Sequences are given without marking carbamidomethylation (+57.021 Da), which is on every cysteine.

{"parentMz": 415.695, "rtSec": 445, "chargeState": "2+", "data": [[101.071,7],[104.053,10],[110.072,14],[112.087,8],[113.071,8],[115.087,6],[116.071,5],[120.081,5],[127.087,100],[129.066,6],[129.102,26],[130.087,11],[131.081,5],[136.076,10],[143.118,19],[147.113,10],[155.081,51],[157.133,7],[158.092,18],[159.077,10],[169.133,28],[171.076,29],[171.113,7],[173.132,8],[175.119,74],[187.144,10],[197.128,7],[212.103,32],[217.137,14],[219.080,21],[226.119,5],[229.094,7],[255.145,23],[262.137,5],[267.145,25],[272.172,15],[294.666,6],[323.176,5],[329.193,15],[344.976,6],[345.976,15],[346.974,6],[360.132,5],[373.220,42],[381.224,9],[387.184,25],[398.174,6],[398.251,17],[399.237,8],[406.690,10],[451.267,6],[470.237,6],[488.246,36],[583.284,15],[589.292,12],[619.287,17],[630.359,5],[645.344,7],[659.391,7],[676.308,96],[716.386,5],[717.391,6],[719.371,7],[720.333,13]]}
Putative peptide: GPGMDTPR (confidence 0.99)
Monoisotopic mass: 829.3752 Da
Matched intensity: 53%
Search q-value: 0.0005
Ions assigned: 127.087 a2; 676.308 y6; 175.119 y1; 155.081 b2; 373.220 y3; 488.246 y4; 212.103 b3; 387.184 y7++; 255.145 y2-NH3; 158.092 y1-NH3; 619.287 y5; 272.172 y2; 406.690 precursor-H2O++; 104.053 imm. M; 112.087 imm. R-NH3; 470.237 y4-H2O

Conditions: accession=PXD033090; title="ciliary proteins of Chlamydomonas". Sample from Chlamydomonas reinhardtii. Sample details: strain: 21gr (CC-1690, mt+); genotype: wild type; material: cilia. The enzyme used for digestion was trypsin. Instrument: Q Exactive HF (fragmentation by HCD).